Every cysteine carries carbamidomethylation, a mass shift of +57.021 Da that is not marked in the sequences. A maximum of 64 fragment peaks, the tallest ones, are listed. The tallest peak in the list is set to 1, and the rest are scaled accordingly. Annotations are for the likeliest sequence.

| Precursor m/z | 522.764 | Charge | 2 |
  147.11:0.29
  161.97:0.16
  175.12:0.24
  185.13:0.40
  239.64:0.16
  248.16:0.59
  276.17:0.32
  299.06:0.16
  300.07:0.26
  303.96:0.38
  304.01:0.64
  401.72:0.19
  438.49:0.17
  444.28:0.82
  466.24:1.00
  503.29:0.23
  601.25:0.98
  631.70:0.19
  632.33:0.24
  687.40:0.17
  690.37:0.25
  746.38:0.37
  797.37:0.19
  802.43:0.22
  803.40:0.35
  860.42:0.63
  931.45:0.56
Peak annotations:
147.11  y1
248.16  y2
444.28  y4
687.40  y6
802.43  y7
401.72  y7 2+
466.24  y8 2+
601.25  b5
797.37  b7
Ranking:
- [+42.0106]-AEDKDPVTK: 99%
Modified residues: acetylation on the N-terminus
Bonds covered: 6 of 8
Taxon: Danio rerio
Order not fixed by the main ion series: K4-D5, P6-V7

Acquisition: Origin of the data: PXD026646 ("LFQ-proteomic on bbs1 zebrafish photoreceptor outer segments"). The sample was sourced from Danio rerio. The sample: material: photoreceptor outer segments (retina); genotype: wild type sibling; time: adult, 5 months; extract: sucrose gradient enriched outer segments. The peptides come from proteins digested with trypsin. Instrument = Q Exactive HF; fragmentation = HCD.